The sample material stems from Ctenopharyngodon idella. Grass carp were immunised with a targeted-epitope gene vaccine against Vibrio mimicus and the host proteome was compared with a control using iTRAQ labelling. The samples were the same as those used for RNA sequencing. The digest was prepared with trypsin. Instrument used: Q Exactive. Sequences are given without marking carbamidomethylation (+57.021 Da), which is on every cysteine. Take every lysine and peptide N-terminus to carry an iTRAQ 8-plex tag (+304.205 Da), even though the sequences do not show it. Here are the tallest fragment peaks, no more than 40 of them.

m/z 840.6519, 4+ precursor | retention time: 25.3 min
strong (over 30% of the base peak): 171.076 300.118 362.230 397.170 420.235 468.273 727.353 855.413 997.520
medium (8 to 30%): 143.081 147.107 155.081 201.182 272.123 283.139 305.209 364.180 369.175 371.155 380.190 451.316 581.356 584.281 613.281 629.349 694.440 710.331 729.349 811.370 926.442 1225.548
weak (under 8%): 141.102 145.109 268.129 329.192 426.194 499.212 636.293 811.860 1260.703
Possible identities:
#1 GP[Oxidation]PGP[Oxidation]PGTPGPQGFTGPP[Oxidation]GEP[Oxidation]GEAGAP[Oxidation]GPMGPR (less likely, 10%)
#2 GPP[Oxidation]GP[Oxidation]PGTPGPQGFTGP[Oxidation]PGEP[Oxidation]GEAGAP[Oxidation]GPMGPR (less likely, 10%)
#3 GP[Oxidation]PGPP[Oxidation]GTPGPQGFTGP[Oxidation]PGEP[Oxidation]GEAGAP[Oxidation]GPMGPR (less likely, 10%)
#4 GP[Oxidation]PGP[Oxidation]PGTP[Oxidation]GPQGFTGPPGEP[Oxidation]GEAGAP[Oxidation]GPMGPR (less likely, 5%)
Same sequence; the site is what is uncertain.
Precursor neutral mass: 3358.578 Da
Peak labels for the first candidate: 329.192 y3, 727.353 y7, 364.180 y7++, 855.413 y9, 926.442 y10, 1225.548 y13, 613.281 y13++, 811.370 y17++, 362.230 b1, 629.349 b4, 997.520 b8, 710.331 y7-NH3, 143.081 internal GP[Oxidation]-CO, 155.081 internal PG, 171.076 internal GP[Oxidation], 268.129 internal P[Oxidation]PG, 283.139 internal GPQ, 300.118 internal P[Oxidation]GE, 369.175 internal P[Oxidation]PGT, 371.155 internal P[Oxidation]GEA, 380.190 internal PGPQ, 397.170 internal PP[Oxidation]GE, 499.212 internal P[Oxidation]GEAGA, 584.281 internal PGPQGF, 305.209 intact tag